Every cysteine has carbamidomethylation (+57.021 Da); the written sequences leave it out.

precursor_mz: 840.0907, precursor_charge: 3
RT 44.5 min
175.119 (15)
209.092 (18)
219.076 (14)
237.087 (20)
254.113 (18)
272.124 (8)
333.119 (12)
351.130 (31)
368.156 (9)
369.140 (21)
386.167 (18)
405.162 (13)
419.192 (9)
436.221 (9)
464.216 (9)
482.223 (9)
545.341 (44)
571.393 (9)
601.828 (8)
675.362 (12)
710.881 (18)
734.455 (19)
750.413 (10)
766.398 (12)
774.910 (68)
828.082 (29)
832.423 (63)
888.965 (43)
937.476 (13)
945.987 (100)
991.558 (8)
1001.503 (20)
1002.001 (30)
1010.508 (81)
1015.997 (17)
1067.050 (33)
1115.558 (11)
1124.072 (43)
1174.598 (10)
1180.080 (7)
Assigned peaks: y1 (175.119); y5 (545.341); y11²⁺ (601.828); y12²⁺ (675.362); y13²⁺ (710.881); y14²⁺ (774.910); y15²⁺ (832.423); y16²⁺ (888.965); y17²⁺ (945.987); y18²⁺ (1010.508); y19²⁺ (1067.050); y20²⁺ (1124.072); y21²⁺ (1174.598); b2 (272.124); b3 (386.167); y14-NH3²⁺ (766.398); y17-NH3²⁺ (937.476); y18-H2O²⁺ (1001.503); y18-NH3²⁺ (1002.001); y20-NH3²⁺ (1115.558); b2-H2O (254.113); b3-H2O (368.156); b3-NH3 (369.140); b4-NH3 (482.223)
Possible peptides:
  [+42.0106]-QTNLENLDQAFSVAERDLGVTR (99%)
Modified residues: acetylation on the N-terminus | Elemental formula: C106H172N32O39 | Bonds covered: 13 of 21 | Precursor neutral mass: 2517.250 Da | Order not shown by the fragments: S12-D17, L18-T21

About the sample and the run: In terms of species, the sample is from Homo sapiens. The sample: material: protein complex of calmodulin and plectin actin-binding domain; treatment: cross-linking with DSS (disuccinimidyl suberate); method: LC-MS/MS, Q Exactive. Protein cleavage by trypsin. Fragmentation was carried out by HCD.